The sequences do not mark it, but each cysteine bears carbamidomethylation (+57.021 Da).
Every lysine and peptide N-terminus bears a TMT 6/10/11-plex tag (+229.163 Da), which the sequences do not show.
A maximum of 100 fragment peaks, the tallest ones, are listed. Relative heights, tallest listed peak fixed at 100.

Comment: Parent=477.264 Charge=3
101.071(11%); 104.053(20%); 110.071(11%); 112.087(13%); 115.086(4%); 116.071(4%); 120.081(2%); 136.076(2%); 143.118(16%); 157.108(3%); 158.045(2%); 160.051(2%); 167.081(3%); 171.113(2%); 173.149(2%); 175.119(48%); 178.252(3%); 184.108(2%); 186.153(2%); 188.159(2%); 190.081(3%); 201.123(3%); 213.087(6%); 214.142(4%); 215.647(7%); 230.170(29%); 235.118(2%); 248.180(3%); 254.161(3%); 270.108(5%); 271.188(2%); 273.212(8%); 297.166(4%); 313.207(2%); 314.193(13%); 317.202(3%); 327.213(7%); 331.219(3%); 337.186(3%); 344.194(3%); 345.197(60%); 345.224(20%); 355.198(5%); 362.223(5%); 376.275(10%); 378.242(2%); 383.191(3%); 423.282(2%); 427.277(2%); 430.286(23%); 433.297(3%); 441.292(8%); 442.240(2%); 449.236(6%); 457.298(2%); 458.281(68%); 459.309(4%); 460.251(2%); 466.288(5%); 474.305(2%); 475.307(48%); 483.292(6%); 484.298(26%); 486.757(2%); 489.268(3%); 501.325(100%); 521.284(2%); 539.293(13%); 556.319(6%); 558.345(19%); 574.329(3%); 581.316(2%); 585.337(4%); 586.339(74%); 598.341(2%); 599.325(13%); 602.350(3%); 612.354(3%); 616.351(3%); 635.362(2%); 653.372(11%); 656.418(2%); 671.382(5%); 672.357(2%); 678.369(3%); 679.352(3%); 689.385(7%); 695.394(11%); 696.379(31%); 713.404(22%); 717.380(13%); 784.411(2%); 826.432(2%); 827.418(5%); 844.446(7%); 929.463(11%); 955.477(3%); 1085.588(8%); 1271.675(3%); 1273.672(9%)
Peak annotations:
y1 +R	175.12
y2 +R	331.22
y4 +GI	501.33
y5 +D	616.35
y6 +P	713.40
y7 +M	844.45
y8²⁺ +Q	486.76
y9 +I	1085.59
b1 +D	345.20
b2 +I	458.28
b3 +Q	586.34
b4 +M	717.38
b6 +PD	929.46
y1-H2O	157.11
y2-H2O	313.21
y2-NH3	314.19
y3-NH3	427.28
y3-NH3²⁺	214.14
y4-NH3	484.30
y5-H2O	598.34
y5-NH3	599.33
y6-H2O	695.39
y6-NH3	696.38
y7-H2O	826.43
y7-NH3	827.42
y8-NH3	955.48
a1	317.20
a2	430.29
a3	558.35
a4	689.39
int(GI-CO)	143.12
int(GI)	171.11
int(PD)	213.09
int(PDG)	270.11
int(GIR)	327.21
int(PDGI)	383.19
int(DGIR)	442.24
int(PDGIR)	539.29
imm Q	101.07
imm M	104.05
imm R-NH3	112.09
intact tag	230.17
Possible sequences:
#1 DIQMPDGIRR (99%)
Modified residues: only the fixed ones | Elemental formula: C57[13C]4H105N18[15N]O18S | Monoisotopic mass: 1428.7710 Da | Explained intensity: 72% | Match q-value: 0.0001 | Source protein: Cytoplasmic dynein 1 heavy chain 1 (DYNC1H1, Q14204) | Protein's organism: Homo sapiens | Precursor neutral mass: 1428.770 Da

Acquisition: The specimen is from Homo sapiens. Conditions of this sample: material: secretome (cell culture supernatant). The sample was digested using trypsin. Acquired on Q Exactive.